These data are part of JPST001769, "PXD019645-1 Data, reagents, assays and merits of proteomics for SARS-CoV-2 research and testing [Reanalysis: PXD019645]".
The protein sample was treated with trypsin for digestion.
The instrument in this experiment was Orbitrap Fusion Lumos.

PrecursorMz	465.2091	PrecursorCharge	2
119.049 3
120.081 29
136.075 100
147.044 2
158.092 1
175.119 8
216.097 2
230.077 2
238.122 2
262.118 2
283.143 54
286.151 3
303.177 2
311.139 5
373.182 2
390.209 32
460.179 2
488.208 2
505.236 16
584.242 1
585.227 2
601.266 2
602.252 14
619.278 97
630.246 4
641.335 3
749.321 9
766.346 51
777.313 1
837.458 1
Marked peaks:
- y1 +R, 175.119
- y4 +ENS, 505.236
- y5 +N, 619.278
- y6 +F, 766.346
- b2 +YF, 311.139
- y1-NH3, 158.092
- y4-NH3, 488.208
- y5-H2O, 601.266
- y5-NH3, 602.252
- y6-NH3, 749.321
- a2, 283.143
- internal-FN, 262.118
- imm F, 120.081
- imm Y, 136.075
Putative IDs:
#1 YFNENSR [confident]
Explained intensity: 86%; Bonds covered: 4 of 6; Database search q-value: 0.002; Residues whose order the peaks leave open: E4-S6